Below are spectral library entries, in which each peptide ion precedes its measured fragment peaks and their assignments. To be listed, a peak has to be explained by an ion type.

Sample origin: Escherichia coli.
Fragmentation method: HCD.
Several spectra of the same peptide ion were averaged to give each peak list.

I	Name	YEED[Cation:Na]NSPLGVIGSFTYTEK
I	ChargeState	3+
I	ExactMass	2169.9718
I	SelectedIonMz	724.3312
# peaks
102.055 0.08 = imm. E
120.081 0.11 = imm. F
129.102 0.13 = y1-H2O
130.086 0.09 = y1-NH3
136.076 1.00 = imm. Y
147.113 0.14 = y1
157.097 0.02 = internal GV
180.102 0.19 = y3-H2O(2+)
183.149 0.04 = internal PL-CO
202.086 0.04 = internal NS
211.145 0.03 = internal PL
231.098 0.03 = internal TE
258.145 0.11 = y2-H2O
276.155 0.05 = y2
293.113 0.08 = b2
377.203 0.08 = y3
540.268 0.04 = y4
641.314 0.04 = y5
760.245 0.02 = b6
875.413 0.02 = y7
932.436 0.05 = y8
999.410 0.03 = a9
1027.400 0.06 = b9
Confidence: 99%

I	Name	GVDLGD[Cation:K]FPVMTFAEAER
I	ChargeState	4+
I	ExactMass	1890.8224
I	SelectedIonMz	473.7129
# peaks
102.055 0.26 = imm. E
104.053 0.05 = imm. M
112.087 0.05 = imm. R-NH3
120.081 1.00 = imm. F
129.102 0.89 = a2
157.097 0.16 = b2
158.092 0.11 = y1-NH3
169.134 0.06 = internal PV-CO
175.119 0.71 = y1
197.128 0.05 = internal PV
231.113 0.06 = internal VM
272.124 0.10 = b3
286.153 0.11 = y2-H2O
287.135 0.10 = y2-NH3
304.161 0.20 = y2
375.199 0.55 = y3
486.232 0.24 = y4-H2O
504.242 0.41 = y4
575.280 0.16 = y5
Confidence: 99%

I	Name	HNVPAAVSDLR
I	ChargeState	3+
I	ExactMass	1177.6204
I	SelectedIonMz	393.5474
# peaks
86.097 1.00 = imm. L/I
110.072 0.16 = imm. H
112.087 0.06 = imm. R-NH3
158.092 0.05 = y1-NH3
175.119 0.54 = y1
252.109 0.14 = b2
288.203 0.53 = y2
333.167 0.10 = b3-H2O
351.177 0.32 = b3
403.229 0.04 = y3
490.262 0.29 = y4
519.268 0.16 = b5
589.331 0.12 = y5
590.306 0.15 = b6
660.365 0.05 = y6
Confidence: 99%

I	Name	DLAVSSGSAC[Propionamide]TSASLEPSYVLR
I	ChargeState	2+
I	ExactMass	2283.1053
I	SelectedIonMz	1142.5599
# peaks
136.076 0.05 = imm. Y
143.118 0.04 = internal AV-CO
171.113 0.03 = internal AV
175.119 0.18 = y1
185.129 0.03 = internal LA
187.108 0.04 = internal VS
201.124 0.24 = a2
229.119 0.52 = b2
240.134 0.02 = internal AVS-H2O
258.145 0.04 = internal AVS
288.203 0.10 = y2
300.156 0.73 = b3
371.230 0.04 = a4
387.272 0.08 = y3
399.225 0.14 = b4
447.224 0.02 = internal PSYV
468.245 0.02 = b5-H2O
486.256 0.05 = b5
550.336 0.03 = y4
612.298 0.03 = b7-H2O
637.368 0.03 = y5
734.421 1.00 = y6
770.367 0.04 = b9-H2O
845.453 0.02 = y7-H2O
863.464 0.24 = y7
976.549 0.11 = y8
1063.582 0.28 = y9
1134.622 0.13 = y10
1221.650 0.20 = y11
1322.698 0.19 = y12
1496.743 0.19 = y13
1567.767 0.08 = y14
1711.824 0.06 = y16
1885.891 0.08 = y18
Confidence: 99%

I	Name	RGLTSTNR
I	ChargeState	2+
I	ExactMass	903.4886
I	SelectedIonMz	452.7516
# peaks
112.087 0.15 = imm. R-NH3
157.108 0.08 = y1-H2O
158.093 0.21 = y1-NH3
175.119 1.00 = y1
444.243 0.30 = precursor-NH3(2+)
578.290 0.05 = y5
730.384 0.07 = b7
748.397 0.12 = y7
Confidence: 99%